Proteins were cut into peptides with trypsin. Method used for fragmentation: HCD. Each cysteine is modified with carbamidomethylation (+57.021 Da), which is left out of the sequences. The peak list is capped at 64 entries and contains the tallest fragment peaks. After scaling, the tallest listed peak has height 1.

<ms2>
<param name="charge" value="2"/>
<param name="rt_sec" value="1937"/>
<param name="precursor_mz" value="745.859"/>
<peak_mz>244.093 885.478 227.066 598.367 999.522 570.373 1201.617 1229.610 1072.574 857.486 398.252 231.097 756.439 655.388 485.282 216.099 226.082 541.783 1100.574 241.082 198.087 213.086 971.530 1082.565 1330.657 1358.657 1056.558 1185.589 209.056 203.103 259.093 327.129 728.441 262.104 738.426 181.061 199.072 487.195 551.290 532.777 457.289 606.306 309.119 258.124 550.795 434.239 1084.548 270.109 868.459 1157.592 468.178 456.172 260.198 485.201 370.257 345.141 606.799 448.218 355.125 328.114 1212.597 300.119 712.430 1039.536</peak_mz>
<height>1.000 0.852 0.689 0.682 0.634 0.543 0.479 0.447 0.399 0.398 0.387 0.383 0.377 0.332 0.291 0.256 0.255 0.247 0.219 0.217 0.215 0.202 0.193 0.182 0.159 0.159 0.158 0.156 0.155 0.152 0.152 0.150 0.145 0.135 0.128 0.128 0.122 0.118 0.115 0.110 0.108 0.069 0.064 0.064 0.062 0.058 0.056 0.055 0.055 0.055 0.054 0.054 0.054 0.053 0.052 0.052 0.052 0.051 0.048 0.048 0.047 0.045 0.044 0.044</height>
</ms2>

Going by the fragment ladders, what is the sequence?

A precursor at m/z 745.859 with charge 2+ means a neutral mass of 1489.703 Da.

The b ions, taken from the N-terminus, build up from a proton (1.007):
b ion 398.252: +397.245 = a gap, left open
b ion 485.282: +87.030 = S
b ion 598.367: +113.085 = L/I
b ion 655.388: +57.021 = G
b ion 756.439: +101.051 = T
b ion 885.478: +129.039 = E
b ion 999.522: +114.044 = N
b ion 1100.574: +101.052 = T
b ion 1229.610: +129.036 = E
b ion 1358.657: +129.047 = E
From: last b ion; to: whole peptide (MH+ - H2O); difference: 114.04 = N

What the steps support is <gap 397.245>SLGTENTEEN; they leave the rest open. Each L may be isoleucine.

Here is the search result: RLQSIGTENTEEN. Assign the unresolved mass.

The gap of 397.245 is RLQ, calculated 397.244.
Whole peptide: calculated 1489.701 Da, measured 1489.703.

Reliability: near certain, 99%
Peak assignments: QS-H2O internal 198.09, TE-CO internal 203.10, TE-H2O internal 213.09, QS internal 216.10, TE internal 231.10, EE-H2O internal 241.08, y2-H2O 244.09, EE internal 259.09, y2 262.10, TEN-H2O internal 327.13, TEN internal 345.14, a3 370.26, b3 398.25, b8-H2O²⁺ 434.24, a4 457.29, b4 485.28, b10-H2O²⁺ 541.78, b10²⁺ 550.80, a5 570.37, b5 598.37, b11-H2O²⁺ 606.31, b11-NH3²⁺ 606.80, b6 655.39, a7 728.44, b7-H2O 738.43, b7 756.44, a8 857.49, b8-NH3 868.46, b8 885.48, a9 971.53, b9 999.52, a10 1072.57, b10-H2O 1082.57, b10 1100.57, a11 1201.62, b11-NH3 1212.60, b11 1229.61, a12 1330.66, b12 1358.66